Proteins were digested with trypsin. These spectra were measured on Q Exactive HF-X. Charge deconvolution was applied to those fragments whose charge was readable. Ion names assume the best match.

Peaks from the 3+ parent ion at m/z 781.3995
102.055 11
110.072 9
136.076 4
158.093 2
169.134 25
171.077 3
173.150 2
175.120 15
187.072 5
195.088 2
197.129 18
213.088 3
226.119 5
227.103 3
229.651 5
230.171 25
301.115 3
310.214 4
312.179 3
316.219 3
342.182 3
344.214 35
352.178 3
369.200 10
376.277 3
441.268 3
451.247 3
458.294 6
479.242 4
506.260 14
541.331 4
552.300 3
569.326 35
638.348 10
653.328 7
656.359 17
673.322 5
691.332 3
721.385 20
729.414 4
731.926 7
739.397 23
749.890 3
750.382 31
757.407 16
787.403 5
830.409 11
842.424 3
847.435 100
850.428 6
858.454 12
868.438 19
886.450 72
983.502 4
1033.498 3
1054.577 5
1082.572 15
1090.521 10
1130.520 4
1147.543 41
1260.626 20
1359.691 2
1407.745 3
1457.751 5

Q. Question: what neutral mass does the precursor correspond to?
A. 2341.177 Da [(m/z − 1.00728) × 3].

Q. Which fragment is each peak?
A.
y1	175.120
y2	312.179
y3	369.200
y4	506.260
y5	653.328
y6	750.382
y7	847.435
y9	1033.498
y10	1090.521
y11	1147.543
y12	1260.626
y13	1359.691
b1	344.214
b2	441.268
b3	569.326
b4	656.359
b5	757.407
b6	886.450
b7	983.502
b8	1082.572
y1-NH3	158.093
y7-NH3	830.409
y11-NH3	1130.520
b3-NH3	552.300
b4-H2O	638.348
b5-H2O	739.397
b6-H2O	868.438
a1	316.219
a3	541.331
a5	729.414
a6	858.454
a8	1054.577
int. PV-CO	169.134
int. GE	187.072
int. HG	195.088
int. PV	197.129
int. PQ	226.119
int. EP	227.103
int. GGGE	301.115
int. PVL	310.214
int. PPF	342.182
int. PPFH	479.242
int. PPFHGH	673.322
immonium E	102.055
immonium H	110.072
whole tag	230.171

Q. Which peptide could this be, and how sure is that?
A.
* (+229.16)-NPQSTEPVLGGGEPPFHGHR | almost certain

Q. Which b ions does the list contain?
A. b1, b2, b3, b4, b5, b6, b7 and b8.

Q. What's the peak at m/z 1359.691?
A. mz=1359.691; ion=y13; description=the last 13 residues (VLGGGEPPFHGHR), charge 1+

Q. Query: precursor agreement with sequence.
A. From the calculated m/z, 781.3995, an error of 0.0 ppm follows.